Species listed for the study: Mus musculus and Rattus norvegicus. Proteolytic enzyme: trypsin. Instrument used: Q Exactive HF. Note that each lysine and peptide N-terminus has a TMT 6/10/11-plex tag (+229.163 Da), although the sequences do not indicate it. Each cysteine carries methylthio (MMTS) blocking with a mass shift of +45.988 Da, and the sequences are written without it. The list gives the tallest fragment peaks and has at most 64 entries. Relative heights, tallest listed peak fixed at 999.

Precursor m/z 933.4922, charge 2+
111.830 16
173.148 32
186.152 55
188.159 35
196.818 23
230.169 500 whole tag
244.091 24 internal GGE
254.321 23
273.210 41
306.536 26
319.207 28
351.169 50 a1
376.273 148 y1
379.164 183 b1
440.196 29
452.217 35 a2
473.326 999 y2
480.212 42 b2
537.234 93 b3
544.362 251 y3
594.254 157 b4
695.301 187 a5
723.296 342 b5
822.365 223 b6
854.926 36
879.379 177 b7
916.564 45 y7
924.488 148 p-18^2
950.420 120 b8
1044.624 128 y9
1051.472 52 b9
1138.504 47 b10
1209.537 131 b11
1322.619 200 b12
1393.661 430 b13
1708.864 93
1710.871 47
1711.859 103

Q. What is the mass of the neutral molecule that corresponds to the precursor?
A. Subtract 1.00728 from the m/z and multiply the result by 2: 1864.970 Da.

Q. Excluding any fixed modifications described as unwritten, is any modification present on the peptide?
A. Modifications to report: none.

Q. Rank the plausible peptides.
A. {"CTGGEVGATSALAPK": "99%"}

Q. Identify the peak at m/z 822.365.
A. m/z 822.365 is identified as b6, representing the first 6 residues (CTGGEV), charge 1+.

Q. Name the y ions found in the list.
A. y1, y2, y3, y7 and y9.